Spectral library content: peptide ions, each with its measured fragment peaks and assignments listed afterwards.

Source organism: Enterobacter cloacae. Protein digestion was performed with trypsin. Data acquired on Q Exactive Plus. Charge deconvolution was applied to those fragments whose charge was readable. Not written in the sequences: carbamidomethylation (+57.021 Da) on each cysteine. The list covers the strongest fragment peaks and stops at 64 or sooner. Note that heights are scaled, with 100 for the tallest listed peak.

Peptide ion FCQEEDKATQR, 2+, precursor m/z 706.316
- (101.072 3) "imm(Q)"
- (120.081 15) "imm(F)"
- (157.110 2) "y1-H2O"
- (165.103 17)
- (175.119 12) "y1"
- (177.743 2)
- (192.940 2)
- (232.140 4)
- (240.777 2)
- (240.801 2)
- (258.108 2)
- (291.080 3)
- (303.181 2) "y2"
- (308.107 10) "b2"
- (374.887 2)
- (404.227 5) "y3"
- (436.166 4) "b3"
- (475.267 7) "y4"
- (481.196 2)
- (515.334 4)
- (550.296 3)
- (551.278 6)
- (553.271 3)
- (556.558 6)
- (559.859 2)
- (569.752 4)
- (574.254 4)
- (587.354 4)
- (595.543 17)
- (603.363 11) "y5"
- (611.309 20)
- (614.305 4)
- (621.064 16)
- (623.850 5)
- (626.743 2)
- (637.334 3)
- (643.318 64)
- (655.916 5)
- (661.316 5)
- (667.383 2)
- (697.812 4) "precursor-NH3 2+"
- (718.380 12) "y6"
- (750.522 5)
- (847.423 13) "y7"
- (976.471 20) "y8"
- (1086.511 11) "y9-H2O"
- (1087.499 5) "y9-NH3"
- (1104.524 22) "y9"
- (1187.136 2)
- (1264.555 19) "y10"
- (1413.621 100)
Chance of being right: 99%